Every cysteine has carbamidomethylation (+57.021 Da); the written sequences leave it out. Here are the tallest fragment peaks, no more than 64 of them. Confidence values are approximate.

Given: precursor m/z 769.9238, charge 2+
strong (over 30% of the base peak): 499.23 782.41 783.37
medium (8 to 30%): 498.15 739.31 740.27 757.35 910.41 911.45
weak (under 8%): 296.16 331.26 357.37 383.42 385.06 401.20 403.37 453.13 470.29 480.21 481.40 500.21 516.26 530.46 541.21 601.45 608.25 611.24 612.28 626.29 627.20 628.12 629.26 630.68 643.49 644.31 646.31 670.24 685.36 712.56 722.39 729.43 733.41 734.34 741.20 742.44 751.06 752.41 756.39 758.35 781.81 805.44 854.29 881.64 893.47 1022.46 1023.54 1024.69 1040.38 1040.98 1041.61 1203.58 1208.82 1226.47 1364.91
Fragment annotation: 331.26 y3 | 499.23 y5 | 685.36 y6 | 782.41 y7 | 910.41 y8 | 401.20 b4 | 516.26 b5 | 629.26 b6 | 757.35 b7 | 854.29 b8 | 1040.38 b9 | 296.16 b3-H2O | 498.15 b5-H2O | 611.24 b6-H2O | 739.31 b7-H2O | 1022.46 b9-H2O | 601.45 a6 | 500.21 y5 isotope | 740.27 b7-H2O isotope | 758.35 b7 isotope | 783.37 y7 isotope | 911.45 y8 isotope
Putative IDs:
- LSLSDLQPWPAGVR - almost certain, 99%
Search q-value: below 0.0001 | Protein match: L-2-hydroxyglutarate dehydrogenase (lhgD, P37339) | Organism: Escherichia coli | Precursor neutral mass: 1537.833 Da

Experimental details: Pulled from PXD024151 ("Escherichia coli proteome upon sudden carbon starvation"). Source species: Escherichia coli. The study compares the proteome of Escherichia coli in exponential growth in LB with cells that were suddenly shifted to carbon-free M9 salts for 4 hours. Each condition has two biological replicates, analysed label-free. For digestion, trypsin was used. How were the spectra acquired? On LTQ Orbitrap Elite, using CID. Fragment tolerance: 0.5 m/z.